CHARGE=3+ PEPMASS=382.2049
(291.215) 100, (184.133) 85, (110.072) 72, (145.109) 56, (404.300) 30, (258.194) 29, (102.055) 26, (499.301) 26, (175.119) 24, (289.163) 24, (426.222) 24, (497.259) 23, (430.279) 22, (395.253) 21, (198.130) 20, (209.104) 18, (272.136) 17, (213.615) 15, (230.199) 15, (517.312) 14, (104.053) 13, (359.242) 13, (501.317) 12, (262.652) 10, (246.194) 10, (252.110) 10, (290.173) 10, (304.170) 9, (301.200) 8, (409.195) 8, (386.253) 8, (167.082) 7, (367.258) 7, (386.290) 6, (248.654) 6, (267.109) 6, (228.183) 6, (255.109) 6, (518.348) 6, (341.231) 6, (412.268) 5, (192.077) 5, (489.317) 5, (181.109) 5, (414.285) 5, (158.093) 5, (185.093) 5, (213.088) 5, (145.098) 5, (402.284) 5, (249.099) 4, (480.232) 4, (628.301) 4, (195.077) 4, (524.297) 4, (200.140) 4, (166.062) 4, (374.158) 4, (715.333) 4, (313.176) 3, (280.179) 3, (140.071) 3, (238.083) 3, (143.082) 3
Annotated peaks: y1 (175.119), y2 (289.163), y3 (426.222), y3++ (213.615), y4 (497.259), y5 (628.301), y6 (715.333), b1 (258.194), b2 (359.242), b3 (430.279), b4 (517.312), y1-NH3 (158.093), y2-NH3 (272.136), y3-NH3 (409.195), y4-NH3 (480.232), b2-H2O (341.231), b3-H2O (412.268), b4-H2O (499.301), a1 (230.199), a3 (402.284), a4 (489.317), immonium M (104.053), immonium H (110.072), intact tag (145.109)
Sequence: [iTRAQ4plex]-ITASMAHNR, 0.99
Formula: C44[13C]3H81N16[15N]O14S
Monoisotopic mass: 1143.5941 Da
Backbone bonds with an ion: 8 of 8
Protein match: Band 3 anion transport protein (Slc4a1, P04919)
Organism: Mus musculus
Measured neutral mass: 1143.593 Da
Order not fixed by the main ion series: none

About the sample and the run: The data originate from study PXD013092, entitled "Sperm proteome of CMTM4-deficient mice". Organism of origin: Mus musculus. Experimental condition: material: sperm; itraq mix: Cmtm4 knockout and wild type. The proteins had been digested by trypsin. Instrument used: Q Exactive.